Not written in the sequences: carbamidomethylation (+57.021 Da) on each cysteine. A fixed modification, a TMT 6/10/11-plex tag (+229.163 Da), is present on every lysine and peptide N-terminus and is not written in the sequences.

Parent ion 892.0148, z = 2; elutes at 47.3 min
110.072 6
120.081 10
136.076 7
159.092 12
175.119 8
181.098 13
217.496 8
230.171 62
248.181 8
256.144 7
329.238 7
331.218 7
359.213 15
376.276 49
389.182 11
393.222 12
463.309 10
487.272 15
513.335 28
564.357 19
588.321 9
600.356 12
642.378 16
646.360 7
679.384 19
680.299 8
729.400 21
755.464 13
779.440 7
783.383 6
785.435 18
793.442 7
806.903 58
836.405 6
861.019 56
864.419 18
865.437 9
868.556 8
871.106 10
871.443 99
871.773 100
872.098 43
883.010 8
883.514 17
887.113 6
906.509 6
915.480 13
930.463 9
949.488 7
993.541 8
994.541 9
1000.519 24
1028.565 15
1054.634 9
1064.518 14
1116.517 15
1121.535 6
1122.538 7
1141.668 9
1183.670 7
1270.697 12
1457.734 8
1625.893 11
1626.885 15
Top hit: EQIEWLIEHK
Probability correct: 99%
Mods: only the fixed ones
Calculated monoisotopic mass: 1782.0082 Da
Mass error: +3.9 ppm
Share of listed intensity explained: 30%
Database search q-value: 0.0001
Protein match: Cullin-5 (Cul5, Q9JJ31)
Neutral mass: 1782.015 Da
Residues whose order the peaks leave open: none
Fragment annotation: y1 at 376.276, y2 at 513.335, y3 at 642.378, y4 at 755.464, y5 at 868.556, y6 at 1054.634, y7 at 1183.670, b1 at 359.213, b2 at 487.272, b3 at 600.356, b4 at 729.400, b5 at 915.480, b6 at 1028.565, b8 at 1270.697, a1 at 331.218, precursor-H2O++ at 883.010, imm. H at 110.072, imm. W at 159.092, cleaved tag at 230.171

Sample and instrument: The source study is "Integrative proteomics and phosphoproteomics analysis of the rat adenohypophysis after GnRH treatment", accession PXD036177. Biological source: Rattus norvegicus. The sample: material: adenohypophysis; multiplexed conditions: negative control and GnRH (gonadorelin) treated. Cleaved with trypsin. Mass spectrometer: Q Exactive HF. Fragmentation method: HCD.